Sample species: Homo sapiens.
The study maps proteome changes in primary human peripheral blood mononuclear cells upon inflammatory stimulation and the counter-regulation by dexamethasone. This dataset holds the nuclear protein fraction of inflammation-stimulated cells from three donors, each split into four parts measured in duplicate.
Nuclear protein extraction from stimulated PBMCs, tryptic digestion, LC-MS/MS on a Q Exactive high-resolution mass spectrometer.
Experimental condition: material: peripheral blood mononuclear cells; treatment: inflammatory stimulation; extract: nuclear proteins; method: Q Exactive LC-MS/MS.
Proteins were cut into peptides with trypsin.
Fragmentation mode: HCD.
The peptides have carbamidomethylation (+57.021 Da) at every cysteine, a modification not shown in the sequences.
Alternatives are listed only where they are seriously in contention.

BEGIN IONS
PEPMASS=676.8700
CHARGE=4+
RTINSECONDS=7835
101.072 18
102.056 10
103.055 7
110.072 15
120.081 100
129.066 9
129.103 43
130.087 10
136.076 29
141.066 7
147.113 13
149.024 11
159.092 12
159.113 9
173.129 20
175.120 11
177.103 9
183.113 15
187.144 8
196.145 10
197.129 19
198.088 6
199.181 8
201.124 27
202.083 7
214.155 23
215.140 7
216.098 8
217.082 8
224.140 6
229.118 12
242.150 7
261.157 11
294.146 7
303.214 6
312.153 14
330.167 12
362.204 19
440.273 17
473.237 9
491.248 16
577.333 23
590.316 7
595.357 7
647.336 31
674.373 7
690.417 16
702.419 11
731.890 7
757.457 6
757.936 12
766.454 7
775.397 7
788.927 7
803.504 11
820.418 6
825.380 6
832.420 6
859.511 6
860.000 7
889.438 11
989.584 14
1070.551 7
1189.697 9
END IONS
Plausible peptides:
  LSELSNSQQSVQTLSLWLIHHRK [0.99]
Mods: none
Formula: C119H194N36O36
Monoisotopic mass: 2703.4456 Da
Peak annotations:
* 129.103 = y1-H2O
* 201.124 = b2
* 577.333 = y4
* 173.129 = a2
* 101.072 = imm(Q)
* 440.273 = y3
* 690.417 = y5
* 183.113 = b2-H2O
* 110.072 = imm(H)
* 989.584 = y7
* 312.153 = b3-H2O
* 147.113 = y1
* 757.936 = y12-NH3++
* 159.092 = imm(W)
* 330.167 = b3
* 803.504 = y6
* 702.419 = y11++
* 130.087 = y1-NH3
* 102.056 = imm(E)
* 1189.697 = y9
* 766.454 = y12++
* 595.357 = y9++
* 303.214 = y2